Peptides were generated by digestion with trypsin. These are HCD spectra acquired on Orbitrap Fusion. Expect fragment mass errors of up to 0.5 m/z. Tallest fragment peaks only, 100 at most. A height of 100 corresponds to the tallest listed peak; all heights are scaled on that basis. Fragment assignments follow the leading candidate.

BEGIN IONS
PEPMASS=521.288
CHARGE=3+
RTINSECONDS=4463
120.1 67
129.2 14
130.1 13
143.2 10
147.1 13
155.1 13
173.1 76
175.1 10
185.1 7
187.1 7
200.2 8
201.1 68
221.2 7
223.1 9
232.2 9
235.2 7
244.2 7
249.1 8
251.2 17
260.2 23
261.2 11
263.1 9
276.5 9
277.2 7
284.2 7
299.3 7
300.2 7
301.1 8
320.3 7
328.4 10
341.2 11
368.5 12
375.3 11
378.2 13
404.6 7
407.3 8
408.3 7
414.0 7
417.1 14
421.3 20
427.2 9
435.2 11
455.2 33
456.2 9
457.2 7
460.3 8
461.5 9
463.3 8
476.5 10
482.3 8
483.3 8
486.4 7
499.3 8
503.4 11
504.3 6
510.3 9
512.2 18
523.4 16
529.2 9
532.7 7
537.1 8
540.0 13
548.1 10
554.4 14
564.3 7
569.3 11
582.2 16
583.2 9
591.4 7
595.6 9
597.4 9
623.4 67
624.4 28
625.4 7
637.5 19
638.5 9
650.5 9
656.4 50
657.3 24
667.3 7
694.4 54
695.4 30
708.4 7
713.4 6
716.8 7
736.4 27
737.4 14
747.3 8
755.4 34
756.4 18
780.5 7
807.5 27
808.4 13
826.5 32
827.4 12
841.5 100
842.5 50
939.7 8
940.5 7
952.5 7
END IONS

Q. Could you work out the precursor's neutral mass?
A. The expression (m/z − 1.00728) × 3 evaluates to 1560.842 Da.

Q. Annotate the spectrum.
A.
ion	m/z
imm(F)	120.1
y1	147.1
b2	251.2
y2	284.2
y3	341.2
y7^2	378.2
y8^2	414.0
b4	455.2
y4	456.2
y5	569.3
b6	623.4
b6 iso1	624.4
y6	656.4
y6 iso1	657.3
b7	736.4
b7 iso1	737.4
y7	755.4
y7 iso1	756.4
b8	807.5
b8 iso1	808.4
y8	826.5
y8 iso1	827.4

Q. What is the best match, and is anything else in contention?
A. HLGFPALAVSLDGHK
Reliability: 0.99
Other candidates: none